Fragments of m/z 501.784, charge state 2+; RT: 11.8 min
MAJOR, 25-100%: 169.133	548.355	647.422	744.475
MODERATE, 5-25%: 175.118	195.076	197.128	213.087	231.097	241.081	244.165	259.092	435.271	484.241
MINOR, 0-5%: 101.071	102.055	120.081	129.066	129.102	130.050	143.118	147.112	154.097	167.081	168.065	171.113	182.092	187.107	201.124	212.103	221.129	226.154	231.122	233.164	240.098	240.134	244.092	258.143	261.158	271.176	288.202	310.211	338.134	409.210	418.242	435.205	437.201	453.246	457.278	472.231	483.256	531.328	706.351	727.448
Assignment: EEPVLFLR
Confidence: 0.99
Bond coverage: 6 of 7; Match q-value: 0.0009; Precursor neutral mass: 1001.553 Da; Residues whose order the peaks leave open: none
Interpreted peaks: 175.12 -> y1+ | 288.20 -> y2+ | 435.27 -> y3+ | 548.36 -> y4+ | 647.42 -> y5+ | 744.48 -> y6+ | 259.09 -> b2+ | 271.18 -> y2-NH3+ | 418.24 -> y3-NH3+ | 531.33 -> y4-NH3+ | 727.45 -> y6-NH3+ | 241.08 -> b2-H2O+ | 338.13 -> b3-H2O+ | 437.20 -> b4-H2O+ | 102.06 -> a1+ | 231.10 -> a2+ | 169.13 -> internal-PV-CO | 197.13 -> internal-PV | 233.16 -> internal-LF-CO | 261.16 -> internal-LF | 310.21 -> internal-PVL | 457.28 -> internal-PVLF | 120.08 -> imm(F)

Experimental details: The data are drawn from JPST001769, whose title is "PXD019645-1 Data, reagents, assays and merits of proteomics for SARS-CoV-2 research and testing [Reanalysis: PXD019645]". The data also served to build spectral libraries for DIA and PRM assays of SARS-CoV-2 proteins. Digest: trypsin. The peptides were measured on Orbitrap Fusion Lumos.